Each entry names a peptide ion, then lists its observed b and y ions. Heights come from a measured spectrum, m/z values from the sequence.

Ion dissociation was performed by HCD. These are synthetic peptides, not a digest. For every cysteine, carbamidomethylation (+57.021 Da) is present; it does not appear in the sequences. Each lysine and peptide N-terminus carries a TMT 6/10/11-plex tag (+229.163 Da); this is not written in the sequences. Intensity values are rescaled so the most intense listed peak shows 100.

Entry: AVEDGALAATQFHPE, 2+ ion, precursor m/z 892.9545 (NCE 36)
148.060 (1) [y1+]  245.113 (100) [y2+]  301.207 (32) [b1+]  382.172 (34) [y3+]  400.276 (22) [b2+]
529.241 (4) [y4+]  529.318 (14) [b3+]  644.345 (39) [b4+]  657.299 (2) [y5+]  701.367 (12) [b5+]
758.347 (3) [y6+]  770.901 (7) [b13++]  772.404 (71) [b6+]  829.384 (1) [y7+]  885.488 (46) [b7+]
900.421 (1) [y8+]  956.525 (40) [b8+]  1027.562 (25) [b9+]  1128.610 (12) [b10+]  1141.564 (2) [y11+]
1256.668 (11) [b11+]  1403.737 (5) [b12+]

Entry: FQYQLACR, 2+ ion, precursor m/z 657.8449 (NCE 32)
175.119 (74) [y1+]  335.150 (10) [y2+]  377.239 (54) [b1+]  406.187 (15) [y3+]  505.297 (58) [b2+]
519.271 (12) [y4+]  647.329 (17) [y5+]  668.361 (33) [b3+]  796.419 (100) [b4+]  810.393 (44) [y6+]
909.503 (73) [b5+]  938.451 (68) [y7+]  980.540 (78) [b6+]  1140.571 (30) [b7+]

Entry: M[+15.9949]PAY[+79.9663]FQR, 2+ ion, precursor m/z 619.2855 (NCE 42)
175.119 (100) [y1+]  303.178 (14) [y2+]  377.206 (31) [b1+]  431.186 (7) [y6++]  450.246 (10) [y3+]
545.295 (14) [b3+]  693.276 (6) [y4+]  788.325 (5) [b4+]  861.365 (60) [y6+]

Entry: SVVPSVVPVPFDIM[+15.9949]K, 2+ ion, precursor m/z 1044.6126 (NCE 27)
317.202 (5) [b1+]  376.276 (5) [y1+]  416.271 (20) [b2+]  515.339 (100) [b3+]  523.311 (3) [y2+]
596.336 (2) [y8++]  636.395 (12) [y3+]  699.424 (3) [b5+]  751.422 (2) [y4+]  787.447 (5) [y12++]
798.492 (17) [b6+]  836.981 (2) [y13++]  897.561 (36) [b7+]  995.543 (15) [y6+]  1093.682 (8) [b9+]
1191.665 (22) [y8+]  1290.733 (7) [y9+]  1452.830 (2) [b12+]  1573.886 (15) [y12+]